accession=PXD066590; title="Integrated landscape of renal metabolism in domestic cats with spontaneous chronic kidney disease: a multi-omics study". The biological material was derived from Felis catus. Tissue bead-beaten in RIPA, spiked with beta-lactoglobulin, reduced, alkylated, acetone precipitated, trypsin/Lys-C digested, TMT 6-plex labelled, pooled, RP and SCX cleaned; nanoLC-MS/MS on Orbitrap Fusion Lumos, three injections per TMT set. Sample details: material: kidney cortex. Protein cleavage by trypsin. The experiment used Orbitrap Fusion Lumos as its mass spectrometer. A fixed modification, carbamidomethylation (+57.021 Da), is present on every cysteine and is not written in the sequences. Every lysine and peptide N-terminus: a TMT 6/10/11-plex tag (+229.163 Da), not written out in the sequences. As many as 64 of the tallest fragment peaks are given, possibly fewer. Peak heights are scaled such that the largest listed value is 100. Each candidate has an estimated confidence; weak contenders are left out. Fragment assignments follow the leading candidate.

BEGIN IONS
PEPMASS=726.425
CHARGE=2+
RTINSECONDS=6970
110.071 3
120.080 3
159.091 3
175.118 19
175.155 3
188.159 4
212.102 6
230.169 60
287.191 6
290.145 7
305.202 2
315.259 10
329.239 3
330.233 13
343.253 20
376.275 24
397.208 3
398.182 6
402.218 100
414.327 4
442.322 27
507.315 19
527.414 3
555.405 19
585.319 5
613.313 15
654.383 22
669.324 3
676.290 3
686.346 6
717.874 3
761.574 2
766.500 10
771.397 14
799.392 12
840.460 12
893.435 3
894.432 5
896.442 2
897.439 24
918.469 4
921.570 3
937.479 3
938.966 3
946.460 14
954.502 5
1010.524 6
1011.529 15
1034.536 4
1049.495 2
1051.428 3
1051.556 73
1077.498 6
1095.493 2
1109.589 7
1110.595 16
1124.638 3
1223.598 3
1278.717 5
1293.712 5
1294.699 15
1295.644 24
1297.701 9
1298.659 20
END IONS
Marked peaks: y1 (175.118), y2 (290.145), y6 (686.346), y8 (897.439), y9 (1010.524), y10 (1109.589), b1 (343.253), b2 (442.322), b3 (555.405), b5 (766.500), y6-NH3 (669.324), a1 (315.259), a2 (414.327), a3 (527.414), int PGLE (397.208), tag ion (230.169)
Proposed sequence: LVLPNPGLEDR (confidence 99%)
Elemental formula: C62[13C]4H111N16[15N]O19
Theoretical neutral mass: 1450.8347 Da
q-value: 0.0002
Protein match: Transporter (SLC6A19, A0ABI7VQ51)
Residues: 4-14
Taxon: Felis catus
Probably mixed in: GDPNWFMK/2 at m/z 726.89, with y1 (376.275), b2 (402.218), y2 (507.315), b4 (613.313), y3 (654.383), b5 (799.392), y4 (840.460), b6 (946.460), y5 (954.502), y6 (1051.556), b7 (1077.498)